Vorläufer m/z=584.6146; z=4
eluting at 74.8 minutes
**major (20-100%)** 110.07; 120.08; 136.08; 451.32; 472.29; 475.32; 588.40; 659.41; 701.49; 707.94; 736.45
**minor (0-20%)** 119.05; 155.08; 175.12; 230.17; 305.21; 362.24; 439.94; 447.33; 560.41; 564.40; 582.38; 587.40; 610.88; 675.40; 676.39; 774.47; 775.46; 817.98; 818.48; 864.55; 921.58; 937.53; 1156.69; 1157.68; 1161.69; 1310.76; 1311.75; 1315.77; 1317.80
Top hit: [TMTpro]-GILLYGPPGTGK[TMTpro]TLIAR
Match confidence: almost certain, 99%
Mods: a TMTpro tag on the N-terminus and a TMTpro tag on K12
Theoretical neutral mass: 2334.4284 Da
Bond coverage: 10 of 16
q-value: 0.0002
Source protein: Transitional endoplasmic reticulum ATPase (VCP, P55072)
Protein positions: 240-256
Neutral mass: 2334.429 Da
Residues the ladder does not order: T10-A16
Identified fragments:
mz,ion
136.08,Y immonium
588.40,b3
659.41,y10(2+)
701.49,b4
475.32,b2
736.45,y12(2+)
707.94,y11(2+)
472.29,y11(3+)
610.88,y9(2+)
362.24,b1
921.58,b6
818.48,y13(2+) 13C
175.12,y1
155.08,internal GP
817.98,y13(2+)
447.33,a2
439.94,y10(3+)
305.21,intact tag
560.41,a3
582.38,y8(2+)
864.55,b5

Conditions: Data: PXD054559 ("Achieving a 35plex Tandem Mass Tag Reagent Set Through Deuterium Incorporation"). The biological source of the sample is Homo sapiens. Experimental condition: material: cells. The protein sample was treated with trypsin for digestion. The fragments were produced by HCD.